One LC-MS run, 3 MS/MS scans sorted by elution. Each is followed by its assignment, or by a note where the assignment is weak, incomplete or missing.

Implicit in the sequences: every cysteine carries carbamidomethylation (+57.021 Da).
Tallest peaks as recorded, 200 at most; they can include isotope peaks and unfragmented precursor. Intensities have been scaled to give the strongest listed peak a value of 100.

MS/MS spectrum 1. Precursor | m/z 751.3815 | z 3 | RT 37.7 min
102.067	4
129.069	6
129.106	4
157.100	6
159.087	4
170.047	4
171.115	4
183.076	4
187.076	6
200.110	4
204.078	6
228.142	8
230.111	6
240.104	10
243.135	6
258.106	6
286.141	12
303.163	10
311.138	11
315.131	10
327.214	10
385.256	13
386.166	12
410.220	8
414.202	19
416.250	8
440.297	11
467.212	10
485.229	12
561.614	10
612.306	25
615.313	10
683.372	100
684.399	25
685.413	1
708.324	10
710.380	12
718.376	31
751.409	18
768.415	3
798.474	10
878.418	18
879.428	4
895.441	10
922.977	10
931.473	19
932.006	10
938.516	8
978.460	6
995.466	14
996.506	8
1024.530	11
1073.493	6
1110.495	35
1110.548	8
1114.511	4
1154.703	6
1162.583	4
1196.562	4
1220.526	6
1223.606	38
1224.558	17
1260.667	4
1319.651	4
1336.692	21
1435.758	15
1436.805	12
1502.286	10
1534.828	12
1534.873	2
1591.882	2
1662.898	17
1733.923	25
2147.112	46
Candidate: no reliable match

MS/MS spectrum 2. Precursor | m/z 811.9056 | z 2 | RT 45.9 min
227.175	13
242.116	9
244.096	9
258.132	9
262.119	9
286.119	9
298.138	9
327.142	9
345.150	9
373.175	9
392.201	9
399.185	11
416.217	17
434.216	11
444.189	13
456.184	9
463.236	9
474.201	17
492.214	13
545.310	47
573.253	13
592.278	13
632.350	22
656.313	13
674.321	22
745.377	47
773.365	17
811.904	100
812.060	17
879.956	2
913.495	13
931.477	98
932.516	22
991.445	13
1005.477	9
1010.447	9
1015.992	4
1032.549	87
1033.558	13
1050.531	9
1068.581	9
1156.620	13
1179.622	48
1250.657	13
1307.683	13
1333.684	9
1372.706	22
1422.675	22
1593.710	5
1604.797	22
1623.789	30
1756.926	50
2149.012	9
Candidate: ESVQFAQSNLTKDR (confidence 0.70)
Fragment assignments:
b3-H2O+: 298.138
b9+: 991.445
y9+: 1032.549
y9+ iso1: 1033.558
y10+: 1179.622
y11+: 1307.683
b12+: 1333.684

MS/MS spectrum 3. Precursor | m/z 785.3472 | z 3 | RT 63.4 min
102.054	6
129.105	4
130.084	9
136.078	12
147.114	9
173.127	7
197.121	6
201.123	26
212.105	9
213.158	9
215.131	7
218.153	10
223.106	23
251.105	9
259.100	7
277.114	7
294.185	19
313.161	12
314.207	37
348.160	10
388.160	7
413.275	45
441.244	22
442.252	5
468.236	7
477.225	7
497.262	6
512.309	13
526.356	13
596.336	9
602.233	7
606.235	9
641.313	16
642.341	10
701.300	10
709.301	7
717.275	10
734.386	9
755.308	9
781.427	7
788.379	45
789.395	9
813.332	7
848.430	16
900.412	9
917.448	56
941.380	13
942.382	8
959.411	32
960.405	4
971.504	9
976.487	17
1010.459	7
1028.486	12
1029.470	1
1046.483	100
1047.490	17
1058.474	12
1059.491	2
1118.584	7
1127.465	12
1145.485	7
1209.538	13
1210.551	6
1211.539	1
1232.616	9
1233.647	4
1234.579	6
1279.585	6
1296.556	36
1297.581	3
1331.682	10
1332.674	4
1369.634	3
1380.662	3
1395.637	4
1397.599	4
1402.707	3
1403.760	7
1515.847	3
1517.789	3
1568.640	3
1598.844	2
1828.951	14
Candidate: no reliable match

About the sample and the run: The sample was digested using trypsin.